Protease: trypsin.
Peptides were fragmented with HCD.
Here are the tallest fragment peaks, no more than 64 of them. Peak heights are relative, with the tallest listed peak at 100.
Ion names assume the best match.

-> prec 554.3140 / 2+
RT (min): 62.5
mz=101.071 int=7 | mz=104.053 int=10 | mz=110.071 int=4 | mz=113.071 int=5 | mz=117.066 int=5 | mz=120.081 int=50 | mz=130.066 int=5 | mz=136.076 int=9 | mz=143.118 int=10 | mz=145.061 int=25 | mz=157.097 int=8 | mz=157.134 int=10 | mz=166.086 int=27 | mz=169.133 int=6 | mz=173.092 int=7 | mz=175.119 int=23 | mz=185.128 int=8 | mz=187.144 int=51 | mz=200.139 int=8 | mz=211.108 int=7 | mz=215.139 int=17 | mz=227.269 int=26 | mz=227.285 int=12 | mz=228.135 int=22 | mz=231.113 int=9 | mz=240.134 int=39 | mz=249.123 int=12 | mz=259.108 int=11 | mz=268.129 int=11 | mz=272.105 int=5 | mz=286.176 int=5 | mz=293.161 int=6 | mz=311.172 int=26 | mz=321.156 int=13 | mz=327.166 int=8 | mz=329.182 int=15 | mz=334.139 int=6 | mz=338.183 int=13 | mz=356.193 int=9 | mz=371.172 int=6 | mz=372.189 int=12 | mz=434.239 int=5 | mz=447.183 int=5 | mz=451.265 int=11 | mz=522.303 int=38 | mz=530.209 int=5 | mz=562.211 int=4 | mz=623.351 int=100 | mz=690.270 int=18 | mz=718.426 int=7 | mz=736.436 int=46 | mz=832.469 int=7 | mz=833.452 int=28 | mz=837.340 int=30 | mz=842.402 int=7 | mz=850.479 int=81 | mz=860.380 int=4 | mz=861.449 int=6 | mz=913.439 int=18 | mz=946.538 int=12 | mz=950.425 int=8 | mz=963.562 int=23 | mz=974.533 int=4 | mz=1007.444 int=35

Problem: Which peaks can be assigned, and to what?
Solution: 117.066 -> a1 | 136.076 -> immonium Y | 145.061 -> b1 | 157.134 -> int AL-CO | 173.092 -> int TA | 175.119 -> y1 | 185.128 -> int AL | 187.144 -> int LT-CO | 200.139 -> int LN-CO | 215.139 -> int LT | 228.135 -> int LN | 240.134 -> b2-H2O | 286.176 -> int LTA | 311.172 -> int NLT-H2O | 321.156 -> y2-NH3 | 329.182 -> int NLT | 338.183 -> y2 | 372.189 -> b3 | 434.239 -> y3-NH3 | 451.265 -> y3 | 522.303 -> y4 | 623.351 -> y5 | 718.426 -> y6-H2O | 736.436 -> y6 | 832.469 -> y7-H2O | 833.452 -> y7-NH3 | 850.479 -> y7 | 946.538 -> y8-NH3 | 963.562 -> y8

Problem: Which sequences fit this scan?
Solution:
1. (+43.01)-TLNLTALYR [90%]

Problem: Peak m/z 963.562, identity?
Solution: The identity of the m/z 963.562 peak is y8: the last 8 residues (LNLTALYR), charge 1+.

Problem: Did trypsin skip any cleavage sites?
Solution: There are none.

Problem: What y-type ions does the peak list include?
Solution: y1, y2, y3, y4, y5, y6, y7 and y8.